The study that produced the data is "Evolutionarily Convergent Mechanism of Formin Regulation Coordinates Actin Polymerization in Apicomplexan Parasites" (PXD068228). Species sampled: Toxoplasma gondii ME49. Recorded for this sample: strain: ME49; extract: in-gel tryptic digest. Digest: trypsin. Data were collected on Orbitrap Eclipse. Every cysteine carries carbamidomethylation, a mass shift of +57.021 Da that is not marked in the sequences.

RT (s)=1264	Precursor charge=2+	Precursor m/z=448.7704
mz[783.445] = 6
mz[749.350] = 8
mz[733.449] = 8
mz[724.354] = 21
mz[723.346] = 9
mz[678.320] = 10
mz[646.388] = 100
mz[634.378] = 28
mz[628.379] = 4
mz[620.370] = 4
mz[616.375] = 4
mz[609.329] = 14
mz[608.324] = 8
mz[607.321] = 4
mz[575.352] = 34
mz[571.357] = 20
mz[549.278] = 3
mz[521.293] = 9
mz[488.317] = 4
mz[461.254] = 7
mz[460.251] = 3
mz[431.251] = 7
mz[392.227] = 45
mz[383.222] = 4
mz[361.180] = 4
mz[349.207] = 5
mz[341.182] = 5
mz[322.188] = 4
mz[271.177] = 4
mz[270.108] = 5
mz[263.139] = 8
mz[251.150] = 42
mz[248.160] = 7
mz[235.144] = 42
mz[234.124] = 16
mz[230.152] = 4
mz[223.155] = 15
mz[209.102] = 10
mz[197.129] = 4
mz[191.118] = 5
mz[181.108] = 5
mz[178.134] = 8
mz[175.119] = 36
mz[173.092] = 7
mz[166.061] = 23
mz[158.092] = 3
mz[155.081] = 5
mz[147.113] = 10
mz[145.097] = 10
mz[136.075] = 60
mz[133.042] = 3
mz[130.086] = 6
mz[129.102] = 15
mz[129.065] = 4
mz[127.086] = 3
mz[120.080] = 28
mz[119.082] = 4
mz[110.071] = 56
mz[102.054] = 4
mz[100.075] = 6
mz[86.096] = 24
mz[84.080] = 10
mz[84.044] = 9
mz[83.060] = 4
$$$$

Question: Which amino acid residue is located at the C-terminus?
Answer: The residue is arginine (R).

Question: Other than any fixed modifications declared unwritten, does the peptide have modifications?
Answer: No modification to report.

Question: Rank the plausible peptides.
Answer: LHASSLLR
Confidence in the match: high, 99%
Also possible: none close

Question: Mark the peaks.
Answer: 646.388 y6 | 110.071 imm H | 392.227 y7^2 | 251.150 b2 | 175.119 y1 | 575.352 y5 | 86.096 imm L/I | 223.155 a2 | 609.329 b6 | 209.102 internal HA | 783.445 y7 | 181.108 internal HA-CO | 322.188 b3 | 383.222 y7-H2O^2 | 628.379 y6-H2O | 488.317 y4 | 271.177 y2-NH3 | 158.092 y1-NH3
Probable second peptide in the scan: YVIATTTK, charge 2, m/z 448.76; its peaks: 147.113 y1 | 248.160 y2 | 263.139 b2 | 349.207 y3 | 521.293 y5 | 634.378 y6 | 733.449 y7